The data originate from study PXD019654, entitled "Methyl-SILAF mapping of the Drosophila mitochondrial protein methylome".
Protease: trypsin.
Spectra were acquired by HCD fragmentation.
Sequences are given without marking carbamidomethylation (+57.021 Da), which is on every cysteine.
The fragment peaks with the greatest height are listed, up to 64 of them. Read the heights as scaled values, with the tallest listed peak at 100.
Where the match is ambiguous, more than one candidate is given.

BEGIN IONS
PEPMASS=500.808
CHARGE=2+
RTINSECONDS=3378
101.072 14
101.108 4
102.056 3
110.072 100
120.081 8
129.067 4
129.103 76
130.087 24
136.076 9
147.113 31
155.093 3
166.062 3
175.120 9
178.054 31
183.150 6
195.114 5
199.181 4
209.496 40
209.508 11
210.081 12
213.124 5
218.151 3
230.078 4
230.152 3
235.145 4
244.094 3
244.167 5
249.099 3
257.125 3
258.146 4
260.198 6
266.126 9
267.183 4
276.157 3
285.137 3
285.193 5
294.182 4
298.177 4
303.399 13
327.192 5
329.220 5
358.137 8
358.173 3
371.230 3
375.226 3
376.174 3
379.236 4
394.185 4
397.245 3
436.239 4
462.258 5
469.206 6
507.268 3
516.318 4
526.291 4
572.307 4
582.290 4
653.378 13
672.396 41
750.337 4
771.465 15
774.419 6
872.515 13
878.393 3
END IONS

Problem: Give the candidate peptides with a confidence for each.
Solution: KTVPLSVEK
ID confidence: 0.99

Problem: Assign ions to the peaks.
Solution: y1-H2O 129.103, y6 672.396, y1 147.113, y1-NH3 130.087, y7 771.465, y8 872.515, b3 329.220, y4 462.258, b2-NH3 213.124, y2-H2O 258.146, a1 101.108, int TVP 298.177, int PLSVE 526.291, y2 276.157, int VPLS 397.245, b2 230.152, immonium E 102.056, y3 375.226

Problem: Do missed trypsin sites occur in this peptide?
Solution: After K1; 1 in total.